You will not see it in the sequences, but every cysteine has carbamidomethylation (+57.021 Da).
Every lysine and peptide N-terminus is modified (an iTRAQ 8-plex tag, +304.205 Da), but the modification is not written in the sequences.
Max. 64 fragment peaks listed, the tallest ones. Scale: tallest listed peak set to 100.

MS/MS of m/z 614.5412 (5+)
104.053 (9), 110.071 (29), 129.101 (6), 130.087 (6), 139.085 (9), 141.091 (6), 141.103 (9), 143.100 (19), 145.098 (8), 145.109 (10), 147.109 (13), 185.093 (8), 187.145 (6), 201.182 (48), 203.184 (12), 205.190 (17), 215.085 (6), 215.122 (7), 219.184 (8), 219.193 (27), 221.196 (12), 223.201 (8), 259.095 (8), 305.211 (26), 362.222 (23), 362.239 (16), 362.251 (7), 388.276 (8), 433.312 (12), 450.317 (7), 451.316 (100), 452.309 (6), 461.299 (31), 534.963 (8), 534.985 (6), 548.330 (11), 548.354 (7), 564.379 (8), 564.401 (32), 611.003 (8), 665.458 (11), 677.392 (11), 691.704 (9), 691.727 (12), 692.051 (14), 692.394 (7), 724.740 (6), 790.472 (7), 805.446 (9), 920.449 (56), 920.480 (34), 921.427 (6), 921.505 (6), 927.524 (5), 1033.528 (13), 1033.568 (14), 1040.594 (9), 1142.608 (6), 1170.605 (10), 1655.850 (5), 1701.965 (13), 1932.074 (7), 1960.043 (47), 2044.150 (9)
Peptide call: GVSEQDIHKVEELVMTTLK
Assignment confidence: confident, 99%
Elemental formula: C114[13C]21H230N33[15N]3O41S; Error: -21.5 ppm; Intensity explained: 50%; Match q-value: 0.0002; Precursor neutral mass: 3067.670 Da; Order taken from the database: E4-Q5, M15-T16
Peak identities:
104.053 imm. M
110.071 imm. H
305.211 intact tag
362.239 b(1)
433.312 a(2)
451.316 y(1)
461.299 b(2)
534.963 b(9)³⁺
548.330 b(3)
564.401 y(2)
611.003 b(11)³⁺
665.458 y(3)
691.727 b(13)³⁺
724.740 b(14)³⁺
805.446 b(5)
920.449 b(6)
1033.528 b(7)
1142.608 a(8)
1170.605 b(8)
1701.965 b(10)
1960.043 b(12)

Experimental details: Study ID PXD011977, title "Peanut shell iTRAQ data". This sample is of Arachis hypogaea origin. Recorded for this sample: run type: fraction series; material: shell; extract: high-pH reversed-phase peptide fraction; itraq channels: mixed treatment conditions. Proteolytic enzyme: trypsin. MS/MS acquired on TripleTOF 5600.